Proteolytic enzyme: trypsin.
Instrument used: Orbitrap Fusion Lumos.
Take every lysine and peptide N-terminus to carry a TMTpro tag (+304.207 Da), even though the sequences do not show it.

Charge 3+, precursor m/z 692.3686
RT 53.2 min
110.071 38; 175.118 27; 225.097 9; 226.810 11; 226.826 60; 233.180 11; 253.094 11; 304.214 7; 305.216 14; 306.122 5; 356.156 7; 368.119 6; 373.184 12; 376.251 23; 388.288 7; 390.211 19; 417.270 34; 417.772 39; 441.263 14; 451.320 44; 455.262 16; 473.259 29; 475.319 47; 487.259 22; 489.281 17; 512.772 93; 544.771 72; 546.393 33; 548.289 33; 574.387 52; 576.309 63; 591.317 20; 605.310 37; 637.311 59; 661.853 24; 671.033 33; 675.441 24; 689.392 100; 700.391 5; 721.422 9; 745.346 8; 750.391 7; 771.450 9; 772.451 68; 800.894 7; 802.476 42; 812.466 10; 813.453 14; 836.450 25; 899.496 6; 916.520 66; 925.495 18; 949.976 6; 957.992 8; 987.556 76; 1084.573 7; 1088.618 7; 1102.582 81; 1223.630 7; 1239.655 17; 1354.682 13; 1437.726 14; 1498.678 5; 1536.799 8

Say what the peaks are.
y1 (175.12), y3 (390.21), y4 (489.28), y5 (576.31), y6 (689.39), y7 (802.48), y8 (916.52), y9 (987.56), y10 (1102.58), y14 2+ (800.89), b1 (376.25), b2 (475.32), b3 (574.39), b4 (721.42), b5 (836.45), b6 2+ (487.26), b7 2+ (544.77), b9 2+ (637.31), b11 2+ (750.39), y3-NH3 (373.18), y8-NH3 (899.50), y10-H2O (1084.57), b5-CH4SO (772.45), a3 (546.39), prec-CH4SO 3+ (671.03), DH-CO internal (225.10), DH internal (253.09), DHD internal (368.12), imm. H (110.07), cleaved tag (305.22)

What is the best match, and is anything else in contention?
1. AVVM[+15.9949]DHDANIISVSQR: high

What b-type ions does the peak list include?
b1, b2, b3, b4, b5, b6, b7, b9 and b11.

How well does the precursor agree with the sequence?
Error +1.8 ppm vs. calculated m/z 692.3673.

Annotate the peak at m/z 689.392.
The signal at m/z 689.392 corresponds to y6, namely the last 6 residues (ISVSQR), charge 1+.